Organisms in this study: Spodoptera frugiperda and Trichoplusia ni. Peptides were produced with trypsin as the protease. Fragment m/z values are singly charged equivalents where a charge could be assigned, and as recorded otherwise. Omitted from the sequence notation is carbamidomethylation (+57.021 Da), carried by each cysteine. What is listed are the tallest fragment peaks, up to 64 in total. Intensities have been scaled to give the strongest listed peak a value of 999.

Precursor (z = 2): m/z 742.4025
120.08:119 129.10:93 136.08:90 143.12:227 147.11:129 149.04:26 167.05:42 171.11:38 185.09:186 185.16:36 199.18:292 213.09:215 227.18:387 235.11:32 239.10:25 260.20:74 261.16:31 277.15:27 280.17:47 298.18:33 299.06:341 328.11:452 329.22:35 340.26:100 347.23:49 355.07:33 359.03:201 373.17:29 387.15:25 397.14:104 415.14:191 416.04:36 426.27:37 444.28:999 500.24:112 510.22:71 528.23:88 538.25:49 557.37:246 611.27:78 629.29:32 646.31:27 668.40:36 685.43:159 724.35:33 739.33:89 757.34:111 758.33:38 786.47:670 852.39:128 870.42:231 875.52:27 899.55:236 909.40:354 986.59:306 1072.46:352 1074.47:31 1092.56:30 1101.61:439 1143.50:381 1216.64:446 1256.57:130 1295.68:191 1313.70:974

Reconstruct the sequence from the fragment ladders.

Neutral mass 1482.790 Da (precursor m/z 742.4025, 2+).

y ions, from the C-terminus, starting at water plus a proton (19.018):
y1 147.11: +128.09 = K
y2 260.20: +113.09 = L/I
y3 347.23: +87.03 = S
y4 444.28: +97.05 = P
y5 557.37: +113.09 = L/I
y6 685.43: +128.06 = Q
y7 786.47: +101.04 = T
y8 899.55: +113.08 = L/I
y9 986.59: +87.04 = S
y10 1101.61: +115.02 = D
y11 1216.64: +115.03 = D
y12 1313.70: +97.06 = P
From the final y ion to the full peptide (MH+): 170.10 = maybe A + V, or G + L/I; order not shown

Together the steps give (170.10 Da)PDDSLTQLPSLK, with each open stretch written as its mass. L stands for leucine or isoleucine, which have the same mass.

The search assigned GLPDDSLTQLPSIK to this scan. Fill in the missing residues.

- GL: calculated 170.106, observed 170.10
Total: 1482.793 Da calculated, 1482.790 Da from the precursor.

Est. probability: 99%
Matched peaks:
129.10,y1-H2O
143.12,a2
147.11,y1
171.11,b2
185.09,PS internal
213.09,PD internal
260.20,y2
280.17,LPS-H2O internal
298.18,LPS internal
328.11,PDD internal
329.22,y3-H2O
347.23,y3
415.14,PDDS internal
426.27,y4-H2O
444.28,y4
528.23,PDDSL internal
557.37,y5
668.40,y6-NH3
685.43,y6
786.47,y7
899.55,y8
986.59,y9
1101.61,y10
1216.64,y11
1295.68,y12-H2O
1313.70,y12